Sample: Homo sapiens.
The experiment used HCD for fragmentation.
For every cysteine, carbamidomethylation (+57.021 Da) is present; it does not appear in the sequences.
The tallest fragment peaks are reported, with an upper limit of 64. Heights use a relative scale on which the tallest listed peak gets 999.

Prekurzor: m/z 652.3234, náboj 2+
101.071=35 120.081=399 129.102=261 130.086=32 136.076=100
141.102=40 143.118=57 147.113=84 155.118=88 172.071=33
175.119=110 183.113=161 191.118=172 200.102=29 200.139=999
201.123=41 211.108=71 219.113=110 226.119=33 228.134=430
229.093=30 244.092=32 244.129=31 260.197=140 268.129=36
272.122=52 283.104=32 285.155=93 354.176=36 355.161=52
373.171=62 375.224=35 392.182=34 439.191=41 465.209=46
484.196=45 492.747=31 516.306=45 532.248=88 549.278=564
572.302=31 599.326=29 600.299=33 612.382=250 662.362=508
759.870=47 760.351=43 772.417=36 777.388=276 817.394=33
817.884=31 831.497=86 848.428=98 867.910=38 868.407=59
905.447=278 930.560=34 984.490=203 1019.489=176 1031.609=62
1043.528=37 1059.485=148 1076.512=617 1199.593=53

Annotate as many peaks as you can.
y1 +R at 175.12, y4 +PNY at 549.28, y5 +L at 662.36, y6 +D at 777.39, y7 +A at 848.43, y8 +G at 905.45, y9 +N at 1019.49, y10 +G at 1076.51, b2 +NL at 228.13, b3 +G at 285.16, y4-17 at 532.25, y10-17 at 1059.49, b2-17 at 211.11, b3-17 at 268.13, b5-17 at 439.19, a2 at 200.14, internal GN at 172.07, internal GNG at 229.09, internal GAD at 244.09, imm Y at 136.08

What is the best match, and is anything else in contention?
NLGNGADLPNYR - 99%

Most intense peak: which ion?
m/z 200.139 corresponds to a2, i.e. the first 2 residues (NL), charge 1+, minus CO.

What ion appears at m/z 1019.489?
m/z 1019.489 corresponds to y9, i.e. the last 9 residues (NGADLPNYR), charge 1+.

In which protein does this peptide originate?
Nuclear migration protein nudC (NUDC, Q9Y266), residues 162 to 173.